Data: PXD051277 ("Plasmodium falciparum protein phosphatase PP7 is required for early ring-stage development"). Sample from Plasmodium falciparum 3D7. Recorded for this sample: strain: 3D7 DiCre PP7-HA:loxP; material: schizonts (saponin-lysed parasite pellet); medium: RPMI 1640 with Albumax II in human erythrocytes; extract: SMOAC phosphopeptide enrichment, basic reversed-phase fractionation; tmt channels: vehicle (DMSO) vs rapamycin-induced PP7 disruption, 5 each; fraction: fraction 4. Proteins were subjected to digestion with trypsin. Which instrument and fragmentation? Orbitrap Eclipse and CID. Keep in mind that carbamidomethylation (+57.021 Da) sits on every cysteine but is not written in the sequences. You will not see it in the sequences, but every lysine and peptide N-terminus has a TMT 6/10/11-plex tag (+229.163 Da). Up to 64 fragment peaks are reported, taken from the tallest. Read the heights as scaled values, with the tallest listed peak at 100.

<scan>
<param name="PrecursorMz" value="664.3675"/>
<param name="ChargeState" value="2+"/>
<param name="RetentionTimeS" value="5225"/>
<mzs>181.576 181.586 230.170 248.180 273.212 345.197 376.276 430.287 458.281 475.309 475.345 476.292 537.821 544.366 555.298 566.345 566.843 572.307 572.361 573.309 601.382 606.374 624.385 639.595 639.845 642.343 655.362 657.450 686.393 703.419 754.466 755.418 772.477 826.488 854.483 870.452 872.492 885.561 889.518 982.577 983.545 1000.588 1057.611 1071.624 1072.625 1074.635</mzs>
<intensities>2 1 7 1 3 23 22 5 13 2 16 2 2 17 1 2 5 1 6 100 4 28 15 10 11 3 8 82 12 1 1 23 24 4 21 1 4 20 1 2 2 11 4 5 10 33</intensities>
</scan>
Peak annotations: 230.17 (whole tag), 345.20 (b1), 376.28 (y1), 430.29 (a2), 458.28 (b2), 475.35 (y2), 544.37 (y3-98), 555.30 (b3-18), 573.31 (b3), 642.34 (y3), 655.36 (prec-18(2+)), 657.45 (y4-98), 686.39 (b4), 772.48 (y5-98), 854.48 (b6-98), 870.45 (y5), 885.56 (y6-98), 983.55 (y6)
Peptide candidates:
* DIDIS[Phospho]VK: near certain
Modifications: phosphorylation on S5
Precursor error: +0.2 ppm
Cleavages seen: 6 of 6
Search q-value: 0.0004
Protein: Protein kinase domain-containing protein (PF3D7_1112100, Q8IIP2)